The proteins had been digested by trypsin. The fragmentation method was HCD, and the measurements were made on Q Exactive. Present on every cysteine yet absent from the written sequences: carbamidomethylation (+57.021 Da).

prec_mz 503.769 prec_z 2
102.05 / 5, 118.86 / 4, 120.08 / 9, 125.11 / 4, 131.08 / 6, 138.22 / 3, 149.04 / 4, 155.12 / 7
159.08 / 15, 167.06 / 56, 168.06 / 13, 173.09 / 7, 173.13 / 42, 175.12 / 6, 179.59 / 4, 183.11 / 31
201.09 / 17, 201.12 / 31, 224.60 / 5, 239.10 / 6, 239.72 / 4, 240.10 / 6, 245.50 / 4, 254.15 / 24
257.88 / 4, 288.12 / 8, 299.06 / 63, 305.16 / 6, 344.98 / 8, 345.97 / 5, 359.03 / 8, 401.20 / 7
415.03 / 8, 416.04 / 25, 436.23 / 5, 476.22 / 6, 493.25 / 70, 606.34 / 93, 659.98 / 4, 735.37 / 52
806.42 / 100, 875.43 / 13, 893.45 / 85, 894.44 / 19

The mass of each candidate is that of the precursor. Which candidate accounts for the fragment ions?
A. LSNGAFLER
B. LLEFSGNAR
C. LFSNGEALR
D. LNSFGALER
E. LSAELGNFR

E
b and y ions with a match: 4 for A, 2 for B, 2 for C, 2 for D and 9 for E.

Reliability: high
Identified fragments: 175.12 [y1]; 436.23 [y3]; 493.25 [y4]; 606.34 [y5]; 735.37 [y6]; 806.42 [y7]; 893.45 [y8]; 201.12 [b2]; 401.20 [b4]; 305.16 [y2-NH3]; 476.22 [y4-NH3]; 875.43 [y8-H2O]; 183.11 [b2-H2O]; 254.15 [b3-H2O]; 173.13 [a2]; 131.08 [internal-SA-CO]; 159.08 [internal-SA]; 173.09 [internal-AE-CO]; 201.09 [internal-AE]; 288.12 [internal-SAE]; 102.05 [immonium E]; 120.08 [immonium F]